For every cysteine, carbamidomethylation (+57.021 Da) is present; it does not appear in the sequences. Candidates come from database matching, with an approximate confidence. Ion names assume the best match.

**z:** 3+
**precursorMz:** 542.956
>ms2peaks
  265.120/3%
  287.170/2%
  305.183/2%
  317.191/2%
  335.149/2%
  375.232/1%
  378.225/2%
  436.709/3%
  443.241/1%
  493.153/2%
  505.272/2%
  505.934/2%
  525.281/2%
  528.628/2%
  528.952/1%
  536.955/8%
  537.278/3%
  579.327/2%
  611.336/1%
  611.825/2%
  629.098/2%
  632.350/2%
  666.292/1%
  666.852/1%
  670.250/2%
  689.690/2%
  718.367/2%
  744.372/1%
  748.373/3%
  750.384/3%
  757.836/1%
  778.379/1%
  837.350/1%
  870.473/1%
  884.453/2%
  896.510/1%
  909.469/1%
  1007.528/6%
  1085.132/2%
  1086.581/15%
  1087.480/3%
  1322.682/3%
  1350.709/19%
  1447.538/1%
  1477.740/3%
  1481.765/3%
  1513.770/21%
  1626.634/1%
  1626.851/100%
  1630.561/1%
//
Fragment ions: 287.170 (y3-H2O), 305.183 (y3), 378.225 (y7^2+), 436.709 (b6^2+), 536.955 (prec-H2O^3+), 537.278 (prec-NH3^3+), 611.336 (y10^2+), 666.852 (y11-H2O^2+), 870.473 (y8), 1007.528 (y9), 1322.682 (b10), 1350.709 (y11), 1513.770 (y12), 1626.851 (prec)
Assignment: IYEK[+86.0368]HDSLLHGTK
Estimated confidence: 0.90
Elemental formula: C73H115N19O23
Calculated monoisotopic mass: 1625.8413 Da
Intensity explained: 69%
Backbone bonds with an ion: 7 of 12
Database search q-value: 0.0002
Protein match: DNA replication licensing factor MCM3 (Mcm3, P25206)
Taxon: Mus musculus
Order taken from the database: S7-H10, G11-K13

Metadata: The sample derives from Mus musculus. Sample conditions: material: kidney. Enzyme: trypsin. Run on timsTOF Pro. The software merged each recognised isotope cluster into one peak at charge 1.